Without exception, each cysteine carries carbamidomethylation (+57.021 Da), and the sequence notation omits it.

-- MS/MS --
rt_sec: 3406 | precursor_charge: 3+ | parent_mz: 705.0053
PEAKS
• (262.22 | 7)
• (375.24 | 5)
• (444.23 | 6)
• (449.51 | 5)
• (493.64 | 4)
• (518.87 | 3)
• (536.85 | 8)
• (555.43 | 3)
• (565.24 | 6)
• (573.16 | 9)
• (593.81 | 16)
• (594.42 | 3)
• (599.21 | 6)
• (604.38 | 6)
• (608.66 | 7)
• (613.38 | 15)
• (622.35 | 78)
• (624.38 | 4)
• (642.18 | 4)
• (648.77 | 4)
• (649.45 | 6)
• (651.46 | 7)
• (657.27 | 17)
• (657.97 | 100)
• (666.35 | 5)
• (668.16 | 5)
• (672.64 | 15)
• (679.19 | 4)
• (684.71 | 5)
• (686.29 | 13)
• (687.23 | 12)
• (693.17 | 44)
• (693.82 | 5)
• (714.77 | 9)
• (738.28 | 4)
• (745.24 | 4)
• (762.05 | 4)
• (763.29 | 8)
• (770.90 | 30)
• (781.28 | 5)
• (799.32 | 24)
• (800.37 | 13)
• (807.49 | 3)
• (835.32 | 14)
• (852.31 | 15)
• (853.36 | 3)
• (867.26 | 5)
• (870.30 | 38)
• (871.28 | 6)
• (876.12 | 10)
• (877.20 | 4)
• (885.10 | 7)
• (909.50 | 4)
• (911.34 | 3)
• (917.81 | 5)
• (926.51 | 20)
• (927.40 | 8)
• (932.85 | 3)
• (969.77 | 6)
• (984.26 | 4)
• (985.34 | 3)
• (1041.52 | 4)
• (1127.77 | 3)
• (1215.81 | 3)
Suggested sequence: SGSIVELLAGGGSSCS(ph)PVLSR
Confidence: 0.95
Share of listed intensity explained: 61%
Fragment matches:
| m/z | ion |
|---|---|
| 375.24 | y_3 |
| 738.28 | y_6 |
| 536.85 | y_9^2 |
| 593.81 | y_11^2 |
| 622.35 | y_12^2 |
| 657.97 | y_13^2 |
| 714.77 | y_14^2 |
| 770.90 | y_15^2 |
| 835.32 | y_16^2 |
| 573.16 | b_6 |
| 686.29 | b_7 |
| 799.32 | b_8 |
| 1041.52 | b_12 |
| 926.51 | b_19^2 |
| 613.38 | y_12-18^2 |
| 852.31 | b_9-18 |
| 599.21 | b_14-18^2 |
| 679.19 | b_15-18^2 |
| 870.30 | b_9 or b_18^2 |
| 672.64 | p-98^3 |
| 853.36 | b_9-18 isotope |

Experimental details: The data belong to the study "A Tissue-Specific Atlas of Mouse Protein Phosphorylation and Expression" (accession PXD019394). Sample from Mus musculus. Part of a tissue atlas of mouse protein expression and phosphorylation across nine tissues. These runs hold brain protein expression profiled by GeLC-MS, with 12 gel slices, and testis phosphoproteome profiled by SCX fractionation and IMAC enrichment, with 12 fractions each injected twice. Sample conditions: run type: fraction series; material: testis; extract: phosphopeptides, SCX-IMAC enrichment; fraction: 4. Enzyme used for proteolysis: trypsin. Tandem mass spectra were obtained on LTQ Orbitrap by means of CID fragmentation. Fragment masses are of low resolution, good to about 0.5 m/z.